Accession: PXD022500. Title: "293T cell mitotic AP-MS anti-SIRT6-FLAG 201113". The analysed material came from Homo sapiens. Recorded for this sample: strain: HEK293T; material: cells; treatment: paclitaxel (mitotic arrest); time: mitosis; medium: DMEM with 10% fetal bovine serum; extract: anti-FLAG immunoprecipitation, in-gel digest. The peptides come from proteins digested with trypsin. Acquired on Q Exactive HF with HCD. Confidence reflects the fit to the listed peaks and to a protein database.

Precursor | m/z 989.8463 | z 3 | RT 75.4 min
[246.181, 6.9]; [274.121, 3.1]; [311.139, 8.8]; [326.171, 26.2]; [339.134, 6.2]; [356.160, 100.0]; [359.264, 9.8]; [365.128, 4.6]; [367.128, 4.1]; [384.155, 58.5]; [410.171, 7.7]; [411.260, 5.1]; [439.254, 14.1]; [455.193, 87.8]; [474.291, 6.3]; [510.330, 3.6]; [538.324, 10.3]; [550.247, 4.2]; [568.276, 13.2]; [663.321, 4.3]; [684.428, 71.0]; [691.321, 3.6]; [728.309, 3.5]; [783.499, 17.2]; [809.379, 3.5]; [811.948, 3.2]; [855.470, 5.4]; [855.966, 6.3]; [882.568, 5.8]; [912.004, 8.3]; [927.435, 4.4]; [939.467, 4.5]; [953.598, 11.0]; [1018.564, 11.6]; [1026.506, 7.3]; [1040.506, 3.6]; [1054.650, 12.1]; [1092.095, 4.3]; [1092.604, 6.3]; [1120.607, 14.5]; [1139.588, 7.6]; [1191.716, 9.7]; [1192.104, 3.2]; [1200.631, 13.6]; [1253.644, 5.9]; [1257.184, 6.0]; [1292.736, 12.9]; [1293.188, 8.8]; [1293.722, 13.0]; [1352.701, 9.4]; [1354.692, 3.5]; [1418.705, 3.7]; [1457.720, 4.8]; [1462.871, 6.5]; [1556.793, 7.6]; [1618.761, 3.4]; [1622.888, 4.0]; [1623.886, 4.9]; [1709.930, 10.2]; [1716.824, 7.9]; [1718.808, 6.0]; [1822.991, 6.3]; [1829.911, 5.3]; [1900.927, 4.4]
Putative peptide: (cam)-YYALC(cam)GFGGVLSC(cam)GLTHTAVVPLDLVK (70%)
Observed mass: 2966.517 Da
Annotation: 246.18 -> y2 | 274.12 -> int(LC(cam)) | 326.17 -> int(PLD) | 356.16 -> a2 | 359.26 -> y3 | 365.13 -> int(C(cam)GF) | 384.16 -> b2 | 439.25 -> int(PLDL) | 455.19 -> b3 | 474.29 -> y4 | 538.32 -> int(PLDLV) | 568.28 -> b4 | 684.43 -> y6 | 728.31 -> b5 | 783.50 -> y7 | 811.95 -> y15^2+ | 855.47 -> y16^2+ | 855.97 -> y16^2+ M+1 | 882.57 -> y8 | 912.00 -> y17^2+ | 953.60 -> y9 | 1018.56 -> y20^2+ | 1054.65 -> y10 | 1092.10 -> y21^2+ | 1092.60 -> y21^2+ M+1 | 1120.61 -> y22^2+ | 1191.72 -> y11 | 1192.10 -> y23-NH3^2+ | 1200.63 -> y23^2+ | 1257.18 -> y24^2+ | 1292.74 -> y12 | 1462.87 -> y14 | 1622.89 -> y15 | 1623.89 -> y15 M+1 | 1709.93 -> y16 | 1822.99 -> y17